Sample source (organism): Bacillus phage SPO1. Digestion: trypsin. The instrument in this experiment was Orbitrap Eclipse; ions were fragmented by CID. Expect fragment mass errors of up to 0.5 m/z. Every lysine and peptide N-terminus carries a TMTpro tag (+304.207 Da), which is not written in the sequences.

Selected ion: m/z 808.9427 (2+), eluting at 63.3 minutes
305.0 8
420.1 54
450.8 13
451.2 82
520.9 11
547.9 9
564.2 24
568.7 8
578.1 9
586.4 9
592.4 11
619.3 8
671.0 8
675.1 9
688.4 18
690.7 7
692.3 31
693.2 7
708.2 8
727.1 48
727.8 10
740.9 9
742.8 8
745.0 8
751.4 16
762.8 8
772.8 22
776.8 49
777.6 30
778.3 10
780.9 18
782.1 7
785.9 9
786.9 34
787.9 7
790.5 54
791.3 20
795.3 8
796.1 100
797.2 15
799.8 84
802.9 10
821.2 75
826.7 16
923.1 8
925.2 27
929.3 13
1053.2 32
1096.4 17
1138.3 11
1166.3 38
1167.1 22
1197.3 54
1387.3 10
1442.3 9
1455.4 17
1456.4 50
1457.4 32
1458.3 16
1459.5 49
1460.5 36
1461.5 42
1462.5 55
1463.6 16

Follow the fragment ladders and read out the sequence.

From precursor m/z 808.9427 and charge 2+, the neutral mass comes to 1615.871 Da.

y-ion series, C-terminus onward, starting at 19.018 (water plus a proton):
y1 451.2: +432.2 = K(+304.21)
y2 564.2: +113.0 = L/I
y3 692.3: +128.1 = Q
y4 821.2: +128.9 = E
y6 1096.4: +275.2 = possibly F + Q, or M(+15.99) + Q
y7 1197.3: +100.9 = T
Taking the last y ion from MH+ leaves 419.6 = D with the terminal +304.21

Take a proton (1.007) as the start and read the b series from the N-terminus:
b1 420.1: +419.1 = D with the terminal +304.21
b2 520.9: +100.8 = T
b3 578.1: +57.2 = G
b(n) 796.1: +218.0 = possibly A + F, or A + M(+15.99), or C + D, or M + S
b(n) 925.2: +129.1 = E
b(n) 1053.2: +128.0 = Q
b(n) 1166.3: +113.1 = L/I
The last b ion falls 432.6 short of MH+ minus water, which corresponds to K(+304.21)

So far the sequence reads DTG<218.0>EQLK, with masses in place of the unread parts. L is written for L/I.

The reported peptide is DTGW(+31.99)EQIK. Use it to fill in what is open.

218.0 = W(+31.99) (calculated 218.069)
Total: 1615.870 Da calculated, 1615.871 Da from the precursor.

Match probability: 0.90
What each peak is: 451.2: y1, 564.2: y2, 692.3: y3, 821.2: y4, 1096.4: y6, 1197.3: y7, 420.1: b1, 520.9: b2, 578.1: b3, 796.1: b4, 925.2: b5, 1053.2: b6, 1166.3: b7, 1138.3: a7, 799.8: prec-H2O^2+, 693.2: y3 M+1, 797.2: b4 M+1, 1167.1: b7 M+1